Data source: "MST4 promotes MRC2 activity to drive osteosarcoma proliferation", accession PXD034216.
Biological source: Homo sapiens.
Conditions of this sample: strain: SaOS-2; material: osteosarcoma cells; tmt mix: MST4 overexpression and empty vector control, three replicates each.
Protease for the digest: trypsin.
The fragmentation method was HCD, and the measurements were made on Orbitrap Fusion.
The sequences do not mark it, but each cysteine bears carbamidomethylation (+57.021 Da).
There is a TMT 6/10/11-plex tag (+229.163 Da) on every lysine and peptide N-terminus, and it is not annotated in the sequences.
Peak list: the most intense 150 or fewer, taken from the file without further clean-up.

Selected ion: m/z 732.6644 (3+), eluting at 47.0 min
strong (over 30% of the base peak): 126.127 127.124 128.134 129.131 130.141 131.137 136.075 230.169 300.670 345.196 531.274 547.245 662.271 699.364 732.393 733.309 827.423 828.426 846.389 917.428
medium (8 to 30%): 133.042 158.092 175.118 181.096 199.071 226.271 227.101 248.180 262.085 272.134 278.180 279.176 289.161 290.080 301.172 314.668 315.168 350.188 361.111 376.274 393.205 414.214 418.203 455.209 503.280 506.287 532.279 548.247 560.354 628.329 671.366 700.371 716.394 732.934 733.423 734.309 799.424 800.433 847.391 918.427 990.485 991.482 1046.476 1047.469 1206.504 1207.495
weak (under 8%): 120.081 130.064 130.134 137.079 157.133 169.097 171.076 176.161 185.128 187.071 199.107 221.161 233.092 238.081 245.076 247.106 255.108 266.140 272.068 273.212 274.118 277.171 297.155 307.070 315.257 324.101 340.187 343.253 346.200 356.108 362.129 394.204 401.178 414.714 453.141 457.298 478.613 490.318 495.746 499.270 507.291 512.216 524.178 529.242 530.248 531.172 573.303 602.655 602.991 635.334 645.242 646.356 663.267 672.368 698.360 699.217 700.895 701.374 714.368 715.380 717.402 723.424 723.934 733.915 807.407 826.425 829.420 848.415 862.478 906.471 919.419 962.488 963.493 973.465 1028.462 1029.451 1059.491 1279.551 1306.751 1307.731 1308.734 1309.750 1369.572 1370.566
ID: DWPAQYCEALADEENR, 99%
Molecular formula: C91[13C]4H139N24[15N]O33S
Calculated mass: 2194.9792 Da
Error: -3.6 ppm
Share of listed intensity explained: 64%
Cleavages seen: 14 of 15
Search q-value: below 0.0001
From protein: Non-structural maintenance of chromosomes element 3 homolog (NSMCE3, Q96MG7)
Order not fixed by the main ion series: L10-A11
Peak identities: reporter ion = 126.127, reporter ion = 127.124, reporter ion = 128.134, reporter ion = 129.131, reporter ion = 130.134, reporter ion = 130.141, reporter ion = 131.137, immonium C(cam) = 133.042, immonium Y = 136.075, immonium Y iso1 = 137.079, int(AL-CO) = 157.133, y1-NH3 = 158.092, int(PA) = 169.097, y1 = 175.118, int(AL) = 185.128, int(AD) = 187.071, intact tag = 230.169, int(DE) = 245.076, int(CE-CO) = 262.085, int(CE-H2O) = 272.068, y2-NH3 = 272.134, y2 = 289.161, int(CE) = 290.080, int(PAQ) = 297.155, int(YC) = 324.101, b1 = 345.196, b1 iso1 = 346.200, y3-NH3 = 401.178, y3 = 418.203, int(YCE) = 453.141, a2 = 503.280, int(YCEA) = 524.178, b2 = 531.274, b2 iso1 = 532.279, y4 = 547.245, y4 iso1 = 548.247, b3 = 628.329, y5-NH3 = 645.242, y5 = 662.271, a4 = 671.366, a4 iso1 = 672.368, b4 = 699.364, b4 iso1 = 700.371, b4 iso2 = 701.374, a5 = 799.424, a5 iso1 = 800.433, b5 = 827.423, b5 iso1 = 828.426, y7 = 846.389, y7 iso1 = 847.391, y8 = 917.428, y8 iso1 = 918.427, a6 = 962.488, a6 iso1 = 963.493, b6-NH3 = 973.465, b6 = 990.485, b6 iso1 = 991.482, y9-H2O = 1028.462, y9-NH3 = 1029.451, y9 = 1046.476, y10 = 1206.504, b8 = 1279.551, y11 = 1369.572, y11 iso1 = 1370.566